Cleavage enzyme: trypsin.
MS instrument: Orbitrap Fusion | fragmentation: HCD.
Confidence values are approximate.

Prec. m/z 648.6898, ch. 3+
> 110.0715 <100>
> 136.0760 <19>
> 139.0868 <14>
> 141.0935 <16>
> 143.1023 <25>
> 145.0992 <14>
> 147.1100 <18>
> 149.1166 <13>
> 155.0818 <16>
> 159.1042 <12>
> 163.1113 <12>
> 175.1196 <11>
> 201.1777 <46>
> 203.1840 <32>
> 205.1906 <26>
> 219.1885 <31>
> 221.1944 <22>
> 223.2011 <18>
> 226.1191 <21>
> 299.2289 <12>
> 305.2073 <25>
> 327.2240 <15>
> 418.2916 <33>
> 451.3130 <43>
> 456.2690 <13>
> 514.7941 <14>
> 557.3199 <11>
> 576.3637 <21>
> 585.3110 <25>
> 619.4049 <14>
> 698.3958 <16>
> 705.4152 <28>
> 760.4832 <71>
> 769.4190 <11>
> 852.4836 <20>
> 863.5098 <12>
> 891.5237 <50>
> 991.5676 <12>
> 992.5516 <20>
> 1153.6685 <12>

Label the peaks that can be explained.
y1 +K(+304.21) 451.31, y4 +GNM(+15.99) 769.42, b1 +(+304.21)-L 418.29, b3 +TG 576.36, b5 +AI 760.48, b6 +M 891.52, b7++ +H 514.79, y4-CH4SO 705.42, y5-CH4SO 852.48, immonium H 110.07

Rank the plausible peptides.
  (+304.21)-LTGAIMHFGNM(+15.99)K(+304.21) - fairly confident
  (+304.21)-LTGAIMHYGNMK(+304.21) - doubtful

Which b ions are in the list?
b1, b3, b5, b6 and b7.

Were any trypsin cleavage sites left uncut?
None were missed.

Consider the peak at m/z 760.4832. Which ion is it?
m/z 760.4832 is labelled b5, which refers to the first 5 residues (LTGAI), charge 1+.